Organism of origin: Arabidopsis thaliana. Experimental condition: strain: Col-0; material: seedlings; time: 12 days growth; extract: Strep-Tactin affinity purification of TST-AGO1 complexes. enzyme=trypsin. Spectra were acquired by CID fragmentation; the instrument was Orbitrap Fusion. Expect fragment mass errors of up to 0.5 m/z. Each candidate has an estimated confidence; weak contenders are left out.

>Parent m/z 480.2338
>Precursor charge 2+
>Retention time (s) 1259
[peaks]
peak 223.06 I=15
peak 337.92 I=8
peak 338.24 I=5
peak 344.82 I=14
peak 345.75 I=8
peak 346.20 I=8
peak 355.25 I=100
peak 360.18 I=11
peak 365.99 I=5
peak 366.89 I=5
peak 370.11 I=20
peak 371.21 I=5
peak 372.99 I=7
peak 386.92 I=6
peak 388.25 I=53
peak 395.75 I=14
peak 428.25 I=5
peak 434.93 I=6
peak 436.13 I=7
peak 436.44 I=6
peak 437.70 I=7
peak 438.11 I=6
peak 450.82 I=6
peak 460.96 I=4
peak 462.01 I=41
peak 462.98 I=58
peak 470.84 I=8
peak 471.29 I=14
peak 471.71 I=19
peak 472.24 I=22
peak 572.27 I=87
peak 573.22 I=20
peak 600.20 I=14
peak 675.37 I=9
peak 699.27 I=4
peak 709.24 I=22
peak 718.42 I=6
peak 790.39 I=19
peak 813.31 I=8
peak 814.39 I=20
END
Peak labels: 223.06 is a2, 355.25 is y6++, 360.18 is y3 or a3, 370.11 is b3-H2O, 371.21 is b3-H2O isotope, 388.25 is b3, 471.29 is parent-H2O++, 572.27 is y5, 573.22 is y5 isotope, 600.20 is b5, 699.27 is b6, 709.24 is y6, 813.31 is b7
Proposed peptide: SYHPDVNK
Match probability: 99%
Molecular formula: C42H62N12O14; Backbone bonds with an ion: 5 of 7; Measured neutral mass: 958.453 Da; Residues whose order the peaks leave open: S1-Y2, P4-D5